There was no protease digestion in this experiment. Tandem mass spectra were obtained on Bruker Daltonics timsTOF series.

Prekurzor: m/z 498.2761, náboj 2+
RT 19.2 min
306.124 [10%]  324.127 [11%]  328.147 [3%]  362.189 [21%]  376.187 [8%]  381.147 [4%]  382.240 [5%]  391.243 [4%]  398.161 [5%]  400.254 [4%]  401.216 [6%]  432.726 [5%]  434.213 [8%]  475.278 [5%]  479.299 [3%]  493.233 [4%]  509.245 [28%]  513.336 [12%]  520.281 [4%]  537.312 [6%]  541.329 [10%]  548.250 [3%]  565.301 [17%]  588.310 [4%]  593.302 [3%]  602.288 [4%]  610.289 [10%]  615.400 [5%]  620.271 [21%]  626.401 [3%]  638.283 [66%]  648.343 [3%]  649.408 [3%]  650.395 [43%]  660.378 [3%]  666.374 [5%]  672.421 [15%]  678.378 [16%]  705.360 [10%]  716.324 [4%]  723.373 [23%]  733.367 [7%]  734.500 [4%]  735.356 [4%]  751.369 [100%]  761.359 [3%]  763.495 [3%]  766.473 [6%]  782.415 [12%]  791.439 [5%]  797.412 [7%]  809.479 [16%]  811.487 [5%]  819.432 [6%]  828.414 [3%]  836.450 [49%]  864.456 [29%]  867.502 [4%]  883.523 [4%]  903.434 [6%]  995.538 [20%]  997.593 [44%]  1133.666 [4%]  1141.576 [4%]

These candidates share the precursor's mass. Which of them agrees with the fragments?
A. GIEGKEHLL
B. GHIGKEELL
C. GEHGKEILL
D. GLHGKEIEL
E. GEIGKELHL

Candidate C: GEHGKEILL. Matched ions (b and y): 5 for A, 4 for B, 11 for C, 2 for D and 4 for E.

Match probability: 99%
Peak identities:
* 615.400 = y5
* 672.421 = y6
* 809.479 = y7
* 324.127 = b3
* 381.147 = b4
* 509.245 = b5
* 638.283 = b6
* 751.369 = b7
* 376.187 = b7(2+)
* 864.456 = b8
* 432.726 = b8(2+)
* 620.271 = b6-H2O
* 733.367 = b7-H2O
* 610.289 = a6
* 723.373 = a7
* 836.450 = a8
* 995.538 = parent